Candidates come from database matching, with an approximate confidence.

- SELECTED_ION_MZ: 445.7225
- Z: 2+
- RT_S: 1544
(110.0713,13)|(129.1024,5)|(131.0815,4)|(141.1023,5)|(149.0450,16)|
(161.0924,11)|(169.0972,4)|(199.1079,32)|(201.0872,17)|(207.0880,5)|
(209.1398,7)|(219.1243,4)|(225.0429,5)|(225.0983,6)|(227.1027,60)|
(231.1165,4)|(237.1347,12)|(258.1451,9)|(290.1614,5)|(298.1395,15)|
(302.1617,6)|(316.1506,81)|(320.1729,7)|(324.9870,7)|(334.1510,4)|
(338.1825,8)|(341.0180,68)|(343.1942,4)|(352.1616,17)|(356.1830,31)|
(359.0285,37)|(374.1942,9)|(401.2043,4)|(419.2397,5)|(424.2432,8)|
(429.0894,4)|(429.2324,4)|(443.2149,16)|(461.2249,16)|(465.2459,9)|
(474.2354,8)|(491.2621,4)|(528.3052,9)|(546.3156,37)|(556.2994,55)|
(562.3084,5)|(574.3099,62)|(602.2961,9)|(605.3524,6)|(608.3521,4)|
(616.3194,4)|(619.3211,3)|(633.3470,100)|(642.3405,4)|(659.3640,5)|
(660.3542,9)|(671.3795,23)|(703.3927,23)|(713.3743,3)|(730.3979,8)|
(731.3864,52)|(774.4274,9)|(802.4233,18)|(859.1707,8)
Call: APYAAQQAA
How sure: 90%
Next best: n/a
PTMs: none
Elemental formula: C39H59N11O13
Theoretical neutral mass: 889.4294 Da
Error: +1.2 ppm
Cleavages seen: 4 of 8
Protein match: RNA-binding protein 14 (RBM14, Q96PK6)
Location: 415-423
Fragment ions:
161.0924 → y2
169.0972 → b2
474.2354 → b5
602.2961 → b6
141.1023 → a2

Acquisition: Taxon: Homo sapiens. Which protease was used? None; the peptides were measured undigested. The mass spectrometer used for acquisition was Orbitrap Ascend.